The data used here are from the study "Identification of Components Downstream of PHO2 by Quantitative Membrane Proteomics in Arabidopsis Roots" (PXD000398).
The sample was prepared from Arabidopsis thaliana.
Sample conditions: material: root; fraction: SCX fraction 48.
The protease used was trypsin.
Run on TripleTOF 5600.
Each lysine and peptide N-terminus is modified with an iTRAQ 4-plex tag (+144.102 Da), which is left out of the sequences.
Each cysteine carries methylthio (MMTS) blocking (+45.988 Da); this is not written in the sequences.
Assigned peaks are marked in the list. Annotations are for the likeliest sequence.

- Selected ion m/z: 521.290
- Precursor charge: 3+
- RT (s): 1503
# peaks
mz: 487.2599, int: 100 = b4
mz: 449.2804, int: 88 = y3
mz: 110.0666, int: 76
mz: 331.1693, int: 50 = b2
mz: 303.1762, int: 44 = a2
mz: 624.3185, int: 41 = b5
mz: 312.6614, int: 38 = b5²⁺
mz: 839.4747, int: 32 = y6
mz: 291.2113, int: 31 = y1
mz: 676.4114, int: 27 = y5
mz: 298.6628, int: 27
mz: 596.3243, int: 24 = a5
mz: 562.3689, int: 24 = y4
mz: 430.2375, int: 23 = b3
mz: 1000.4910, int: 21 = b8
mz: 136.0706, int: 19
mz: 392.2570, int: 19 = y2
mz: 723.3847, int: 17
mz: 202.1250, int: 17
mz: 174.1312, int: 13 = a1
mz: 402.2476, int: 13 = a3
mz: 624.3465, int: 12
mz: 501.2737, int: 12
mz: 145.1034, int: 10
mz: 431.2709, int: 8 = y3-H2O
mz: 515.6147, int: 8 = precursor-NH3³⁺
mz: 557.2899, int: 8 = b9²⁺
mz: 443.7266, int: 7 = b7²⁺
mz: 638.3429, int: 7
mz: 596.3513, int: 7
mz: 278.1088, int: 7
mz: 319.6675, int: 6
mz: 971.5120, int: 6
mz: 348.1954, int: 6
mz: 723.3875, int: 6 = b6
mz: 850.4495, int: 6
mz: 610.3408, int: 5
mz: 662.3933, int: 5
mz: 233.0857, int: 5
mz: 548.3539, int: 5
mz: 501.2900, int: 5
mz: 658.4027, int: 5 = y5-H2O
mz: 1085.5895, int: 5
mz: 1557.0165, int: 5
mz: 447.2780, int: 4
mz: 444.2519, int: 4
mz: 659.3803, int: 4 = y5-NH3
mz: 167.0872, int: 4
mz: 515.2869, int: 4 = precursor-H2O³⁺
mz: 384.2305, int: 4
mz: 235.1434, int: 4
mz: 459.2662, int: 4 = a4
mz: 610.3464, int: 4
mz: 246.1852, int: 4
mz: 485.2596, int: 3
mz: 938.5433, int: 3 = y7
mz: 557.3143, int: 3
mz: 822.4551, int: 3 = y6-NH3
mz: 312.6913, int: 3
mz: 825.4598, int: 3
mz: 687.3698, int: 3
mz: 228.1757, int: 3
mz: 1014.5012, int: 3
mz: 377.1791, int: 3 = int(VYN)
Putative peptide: GEVGHVYNIGTK
Confidence: 99%
Monoisotopic mass: 1560.8504 Da
Matched intensity: 67%
Backbone bonds with an ion: 10 of 11
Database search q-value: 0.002
Source protein: Trifunctional UDP-glucose 4,6-dehydratase/UDP-4-keto-6-deoxy-D-glucose 3,5-epimerase/UDP-4-keto-L-rhamnose-reductase RHM1 (RHM1, Q9SYM5)
Protein's organism: Arabidopsis thaliana
Neutral mass: 1560.848 Da